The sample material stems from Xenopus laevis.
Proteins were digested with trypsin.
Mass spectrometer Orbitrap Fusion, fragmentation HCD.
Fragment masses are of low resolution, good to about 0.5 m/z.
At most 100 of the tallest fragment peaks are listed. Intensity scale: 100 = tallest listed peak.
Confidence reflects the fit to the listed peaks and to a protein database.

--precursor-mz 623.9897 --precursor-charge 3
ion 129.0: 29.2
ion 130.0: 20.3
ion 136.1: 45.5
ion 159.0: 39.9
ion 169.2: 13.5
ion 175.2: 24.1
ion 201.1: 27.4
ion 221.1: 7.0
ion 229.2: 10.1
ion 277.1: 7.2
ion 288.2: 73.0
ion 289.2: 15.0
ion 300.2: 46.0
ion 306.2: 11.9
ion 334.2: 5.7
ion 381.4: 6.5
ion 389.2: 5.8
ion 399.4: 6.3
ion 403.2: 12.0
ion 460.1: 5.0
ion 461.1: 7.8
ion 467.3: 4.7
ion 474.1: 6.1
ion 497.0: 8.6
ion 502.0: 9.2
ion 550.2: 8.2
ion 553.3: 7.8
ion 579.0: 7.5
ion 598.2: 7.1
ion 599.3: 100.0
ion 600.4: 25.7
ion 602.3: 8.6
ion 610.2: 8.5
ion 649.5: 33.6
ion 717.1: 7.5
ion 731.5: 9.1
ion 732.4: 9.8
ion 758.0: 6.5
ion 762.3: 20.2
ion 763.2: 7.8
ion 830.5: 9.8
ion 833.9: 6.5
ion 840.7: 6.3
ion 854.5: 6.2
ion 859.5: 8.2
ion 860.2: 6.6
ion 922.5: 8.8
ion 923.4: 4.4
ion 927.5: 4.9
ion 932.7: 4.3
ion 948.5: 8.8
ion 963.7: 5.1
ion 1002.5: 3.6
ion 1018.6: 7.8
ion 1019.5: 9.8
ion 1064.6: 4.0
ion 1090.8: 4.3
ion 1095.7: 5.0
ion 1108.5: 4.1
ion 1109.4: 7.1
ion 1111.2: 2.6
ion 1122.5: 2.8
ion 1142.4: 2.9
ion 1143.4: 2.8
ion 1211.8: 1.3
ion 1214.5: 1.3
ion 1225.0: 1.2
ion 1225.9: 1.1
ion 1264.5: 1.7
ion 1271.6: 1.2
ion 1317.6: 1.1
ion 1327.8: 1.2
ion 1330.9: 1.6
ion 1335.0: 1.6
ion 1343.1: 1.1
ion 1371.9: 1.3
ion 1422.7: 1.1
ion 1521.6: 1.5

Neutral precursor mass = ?
1868.947 Da, calculated as (m/z − 1.00728) × 3.

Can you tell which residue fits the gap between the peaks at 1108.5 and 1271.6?
The gap comes to 163.1. The residue that fits is tyrosine (Y), residue mass 163.1.

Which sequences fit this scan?
LKQEFEFWYPVDLR (near certain, 99%)

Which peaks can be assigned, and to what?
175.2 is y1+ | 288.2 is y2+ | 403.2 is y3+ | 599.3 is y5+ | 300.2 is y5++ | 762.3 is y6+ | 948.5 is y7+ | 1095.7 is y8+ | 922.5 is b7+ | 1108.5 is b8+ | 1271.6 is b9+ | 136.1 is immonium Y | 159.0 is immonium W | 600.4 is y5+ M+1 | 763.2 is y6+ M+1 | 923.4 is b7+ M+1